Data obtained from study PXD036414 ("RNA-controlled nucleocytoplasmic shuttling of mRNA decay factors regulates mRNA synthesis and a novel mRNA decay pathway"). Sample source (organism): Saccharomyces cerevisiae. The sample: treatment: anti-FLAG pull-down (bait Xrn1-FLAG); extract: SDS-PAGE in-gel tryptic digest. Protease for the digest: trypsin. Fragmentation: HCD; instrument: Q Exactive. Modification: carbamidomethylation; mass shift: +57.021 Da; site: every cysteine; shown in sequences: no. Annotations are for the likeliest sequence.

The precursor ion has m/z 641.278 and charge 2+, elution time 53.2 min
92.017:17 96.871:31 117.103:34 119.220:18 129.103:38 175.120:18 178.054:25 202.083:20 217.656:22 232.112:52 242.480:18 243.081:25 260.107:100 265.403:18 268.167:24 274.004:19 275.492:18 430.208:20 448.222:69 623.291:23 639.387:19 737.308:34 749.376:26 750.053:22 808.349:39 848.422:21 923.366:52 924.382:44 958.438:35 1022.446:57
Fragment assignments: 129.103: y1-H2O | 232.112: a2 | 260.107: b2 | 430.208: y4-H2O | 448.222: y4 | 737.308: y7 | 808.349: y8 | 923.366: y9 | 1022.446: y10
Candidates: {"VCVDASSDPM[Oxidation]GK": "90%"}
Mods: oxidation on M10
Formula: C50H84N14O21S2
Backbone bonds with an ion: 5 of 11
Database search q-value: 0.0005
From protein: Nucleolar pre-ribosomal-associated protein 1 (URB1, P34241)
Neutral mass: 1280.541 Da
Order not shown by the fragments: V1-C2, S6-D8, P9-K12